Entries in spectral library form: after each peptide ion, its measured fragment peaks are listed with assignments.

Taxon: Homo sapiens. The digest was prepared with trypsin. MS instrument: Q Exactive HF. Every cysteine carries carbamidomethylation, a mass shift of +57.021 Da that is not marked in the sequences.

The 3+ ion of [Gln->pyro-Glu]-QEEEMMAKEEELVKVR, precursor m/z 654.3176
102.06/47 immonium E
104.05/9 immonium M
110.07/13
120.08/11
129.10/100
130.05/9
156.14/10
175.12/39 y1
195.08/15
200.14/16 internal AK
213.09/10 a2
241.08/63 b2
259.09/41 internal EE
307.72/10 y5²⁺
370.13/19 b3
402.28/37 y3
499.17/44 b4
501.35/36 y4
565.33/34 y9²⁺
600.85/46 y10²⁺
614.43/11 y5
621.17/13
632.80/9
666.37/41 y11²⁺
731.89/17 y12²⁺
743.48/12 y6
796.92/13
820.50/14
821.50/19
872.51/36 y7
1001.56/41 y8
Assignment confidence: very high